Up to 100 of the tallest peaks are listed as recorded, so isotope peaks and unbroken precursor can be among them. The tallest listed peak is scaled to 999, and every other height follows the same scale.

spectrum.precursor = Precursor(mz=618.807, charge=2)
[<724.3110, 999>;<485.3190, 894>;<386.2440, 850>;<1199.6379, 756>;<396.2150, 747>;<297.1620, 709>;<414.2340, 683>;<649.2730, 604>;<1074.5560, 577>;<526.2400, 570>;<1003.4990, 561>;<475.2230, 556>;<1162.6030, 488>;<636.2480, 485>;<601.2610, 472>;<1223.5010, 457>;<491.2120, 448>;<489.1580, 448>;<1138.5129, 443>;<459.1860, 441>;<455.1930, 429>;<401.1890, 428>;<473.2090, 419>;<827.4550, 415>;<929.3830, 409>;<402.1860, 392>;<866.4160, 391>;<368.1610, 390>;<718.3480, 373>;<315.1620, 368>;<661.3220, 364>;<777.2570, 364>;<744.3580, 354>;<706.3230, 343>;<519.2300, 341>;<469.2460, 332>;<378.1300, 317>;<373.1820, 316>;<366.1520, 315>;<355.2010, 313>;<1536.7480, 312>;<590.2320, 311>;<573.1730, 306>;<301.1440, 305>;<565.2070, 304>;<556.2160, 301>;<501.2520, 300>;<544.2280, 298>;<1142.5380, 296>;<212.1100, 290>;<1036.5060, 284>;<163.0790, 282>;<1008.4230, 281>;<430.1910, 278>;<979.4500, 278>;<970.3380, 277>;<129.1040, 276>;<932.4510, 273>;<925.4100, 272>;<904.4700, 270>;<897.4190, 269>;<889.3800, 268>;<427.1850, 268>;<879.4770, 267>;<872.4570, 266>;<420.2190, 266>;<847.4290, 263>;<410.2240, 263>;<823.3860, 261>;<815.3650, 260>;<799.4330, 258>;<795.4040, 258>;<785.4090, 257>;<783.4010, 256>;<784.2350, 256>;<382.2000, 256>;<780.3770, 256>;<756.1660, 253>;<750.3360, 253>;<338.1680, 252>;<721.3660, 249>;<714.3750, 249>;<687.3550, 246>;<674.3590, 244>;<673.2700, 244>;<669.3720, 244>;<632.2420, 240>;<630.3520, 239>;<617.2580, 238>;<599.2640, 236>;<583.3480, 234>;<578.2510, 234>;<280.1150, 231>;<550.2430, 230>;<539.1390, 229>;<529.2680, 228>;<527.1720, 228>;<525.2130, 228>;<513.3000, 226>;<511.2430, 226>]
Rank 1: ISNVVSSSTGAASG
Probability correct: 99%
Alternatives: none in contention
Mods: none
Chemical formula: C49H85N15O22
Intensity explained: 22%
Cleavages seen: 8 of 13
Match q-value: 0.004
Species: Homo sapiens
Observed mass: 1235.599 Da
Order not fixed by the main ion series: I1-S2, S8-G10, S13-G14
Assigned peaks: 724.3110 y9, 386.2440 a4, 396.2150 b4-H2O, 297.1620 b3-H2O, 414.2340 b4, 1074.5560 b12, 1003.4990 b11, 315.1620 b3, 706.3230 y9-H2O, 1036.5060 y12, 932.4510 b10, 904.4700 y11-H2O, 823.3860 y10, 687.3550 b7, 669.3720 b7-H2O, 550.2430 y7, 513.3000 b5

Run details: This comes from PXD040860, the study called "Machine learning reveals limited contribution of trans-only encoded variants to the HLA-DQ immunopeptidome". The sample is from Homo sapiens. Sample details: run type: fraction series; strain: IHW09052; material: HLA-homozygous B lymphoblastoid cells; medium: RPMI with 15% fetal bovine serum and sodium pyruvate; extract: HLA-DQ-bound peptides (SPVL3 antibody affinity eluate); fraction: RP-HPLC fraction 16. Protease treatment was omitted before the peptides were measured. Acquisition instrument: TripleTOF 5600.